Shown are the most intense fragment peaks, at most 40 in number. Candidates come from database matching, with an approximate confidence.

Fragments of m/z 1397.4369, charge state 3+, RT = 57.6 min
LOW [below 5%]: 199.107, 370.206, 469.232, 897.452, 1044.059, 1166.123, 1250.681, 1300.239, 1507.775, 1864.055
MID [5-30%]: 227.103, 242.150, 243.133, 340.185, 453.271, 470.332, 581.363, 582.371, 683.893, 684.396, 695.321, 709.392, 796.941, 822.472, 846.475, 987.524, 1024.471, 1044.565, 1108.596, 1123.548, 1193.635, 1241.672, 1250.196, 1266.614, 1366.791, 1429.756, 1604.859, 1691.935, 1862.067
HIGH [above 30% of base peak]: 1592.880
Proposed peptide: LQQPLELKPEPELESLELELGLVPEPELSLDLEPLLK
Certainty: 0.90
Close rivals: n/a
Modified residues: none | Formula: C192H317N41O62 | Theoretical neutral mass: 4189.2913 Da | Error: -0.6 ppm | Species: Homo sapiens | Precursor neutral mass: 4189.289 Da | Stretches of unproven order: L1-Q2, P4-E6, K8-E17, P24-E25, P26-E33, P34-K37
Annotated peaks: 199.107 = internal PE-CO; 227.103 = internal PE; 242.150 = b2; 243.133 = internal LE; 340.185 = internal PLE; 370.206 = b3; 453.271 = internal PLEL; 469.232 = internal EPEL; 470.332 = y4; 581.363 = y5-H2O; 683.893 = y12 2+; 684.396 = y12 2+ 13C; 695.321 = internal PEPELE; 709.392 = b6; 796.941 = y14 2+; 822.472 = b7; 846.475 = y15 2+; 987.524 = b17 2+; 1044.059 = b18 2+; 1044.565 = b18 2+ 13C; 1108.596 = b19 2+; 1193.635 = b21 2+; 1241.672 = b22-NH3 2+; 1250.196 = b22 2+; 1366.791 = y12; 1592.880 = y14; 1691.935 = y15; 1862.067 = y17

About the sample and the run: Origin (species): Homo sapiens. Fragmentation = HCD.